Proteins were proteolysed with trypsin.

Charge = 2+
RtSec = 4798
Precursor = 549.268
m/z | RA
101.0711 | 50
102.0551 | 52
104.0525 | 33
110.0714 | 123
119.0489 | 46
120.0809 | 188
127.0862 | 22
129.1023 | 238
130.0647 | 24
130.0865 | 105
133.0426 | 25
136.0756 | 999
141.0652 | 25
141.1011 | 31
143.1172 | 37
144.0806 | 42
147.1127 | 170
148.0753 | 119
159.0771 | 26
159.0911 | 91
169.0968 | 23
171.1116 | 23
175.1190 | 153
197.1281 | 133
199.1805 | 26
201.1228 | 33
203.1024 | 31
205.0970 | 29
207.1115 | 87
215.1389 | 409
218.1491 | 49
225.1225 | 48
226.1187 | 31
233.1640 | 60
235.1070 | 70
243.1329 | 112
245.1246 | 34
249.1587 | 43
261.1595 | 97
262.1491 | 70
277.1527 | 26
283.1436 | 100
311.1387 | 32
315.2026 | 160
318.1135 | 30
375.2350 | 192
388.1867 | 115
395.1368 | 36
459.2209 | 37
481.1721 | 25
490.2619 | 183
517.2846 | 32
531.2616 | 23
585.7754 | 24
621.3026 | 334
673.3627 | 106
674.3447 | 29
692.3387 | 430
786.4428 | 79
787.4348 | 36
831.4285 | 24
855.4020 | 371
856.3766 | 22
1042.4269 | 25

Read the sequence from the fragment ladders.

Since the precursor at m/z 549.268 has charge 2+, its neutral mass is 1096.521 Da.

y fragments, read from the C-terminus, starting with one water and one proton (19.018):
y1 175.1190: +156.1012 = R
y2 262.1491: +87.0301 = S
y3 375.2350: +113.0859 = L/I
y4 490.2619: +115.0269 = D
y5 621.3026: +131.0407 = M
y6 692.3387: +71.0361 = A
y7 855.4020: +163.0633 = Y
From the final y ion to the whole peptide (MH+): 242.13 = a mass that would fit E + L/I, or K + N

Sequence with mass gaps: <242.13>YAMDLSR. I and L are not distinguished.

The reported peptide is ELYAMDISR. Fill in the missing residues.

EL weighs 242.127, for the gap of 242.13.
Peptide mass: 1096.522 Da (calculated).

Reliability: 0.99
Peak annotations: 136.0756 = imm. Y, 692.3387 = y6, 215.1389 = a2, 855.4020 = y7, 621.3026 = y5, 375.2350 = y3, 490.2619 = y4, 175.1190 = y1, 388.1867 = b3-H2O, 243.1329 = b2, 207.1115 = internal-YA-CO, 235.1070 = internal-YA, 262.1491 = y2, 102.0551 = a1, 225.1225 = b2-H2O, 249.1587 = internal-LY-CO, 459.2209 = b4-H2O, 245.1246 = y2-NH3, 104.0525 = imm. M, 201.1228 = internal-IS, 318.1135 = internal-AMD, 277.1527 = internal-LY, 481.1721 = internal-YAMD